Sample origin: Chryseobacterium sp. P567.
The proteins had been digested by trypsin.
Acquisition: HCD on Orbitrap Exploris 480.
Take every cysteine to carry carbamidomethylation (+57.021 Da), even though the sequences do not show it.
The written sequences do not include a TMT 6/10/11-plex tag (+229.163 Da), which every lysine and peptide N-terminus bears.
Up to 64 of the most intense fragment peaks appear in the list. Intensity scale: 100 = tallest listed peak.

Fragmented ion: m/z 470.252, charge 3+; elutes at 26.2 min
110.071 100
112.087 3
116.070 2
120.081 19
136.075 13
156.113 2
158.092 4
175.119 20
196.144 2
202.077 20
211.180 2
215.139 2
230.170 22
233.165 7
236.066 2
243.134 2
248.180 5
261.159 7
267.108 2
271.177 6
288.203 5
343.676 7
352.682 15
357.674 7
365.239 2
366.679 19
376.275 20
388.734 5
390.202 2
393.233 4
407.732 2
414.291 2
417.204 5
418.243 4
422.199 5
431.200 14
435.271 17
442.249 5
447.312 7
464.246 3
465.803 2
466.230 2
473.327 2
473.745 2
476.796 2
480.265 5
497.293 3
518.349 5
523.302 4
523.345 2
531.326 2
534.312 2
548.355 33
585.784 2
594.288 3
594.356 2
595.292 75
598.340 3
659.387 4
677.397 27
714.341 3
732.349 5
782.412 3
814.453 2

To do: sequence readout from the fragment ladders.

With m/z 470.252 and charge 3+, the precursor has a neutral mass of 1407.734 Da.

The y series is read from the C-terminus and starts from water plus a proton (19.018):
y1 175.119: +156.101 = R
y2 288.203: +113.084 = L/I
y3 435.271: +147.068 = F
y4 548.355: +113.084 = L/I
y5 677.397: +129.042 = E
y6 814.453: +137.056 = H
Subtracting the last y ion from MH+: 594.29 = a stretch of undetermined residues

With a proton (1.007) as the starting point, the b ladder from the N-terminus reads:
b1 393.233: +392.226 = Y with the terminal +229.16
b2 480.265: +87.032 = S
b3 595.292: +115.027 = D
b4 732.349: +137.057 = H

The peptide assignment is YSDHEIFLR, for which the calculated mass is 1407.735 Da. Note that the steps do not separate L from I.

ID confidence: very strong
Assignments:
110.071 immonium H
112.087 immonium R-NH3
120.081 immonium F
136.075 immonium Y
158.092 y1-NH3
175.119 y1
215.139 int(EI-CO)
230.170 whole tag
233.165 int(IF-CO)
243.134 int(EI)
261.159 int(IF)
267.108 int(HE)
271.177 y2-NH3
288.203 y2
357.674 b4-H2O++
365.239 a1
366.679 b4++
390.202 int(EIF)
393.233 b1
407.732 y6++
418.243 y3-NH3
422.199 b5-H2O++
431.200 b5++
435.271 y3
464.246 precursor-H2O+++
480.265 b2
531.326 y4-NH3
548.355 y4
595.292 b3
659.387 y5-H2O
677.397 y5
714.341 b4-H2O
732.349 b4
814.453 y6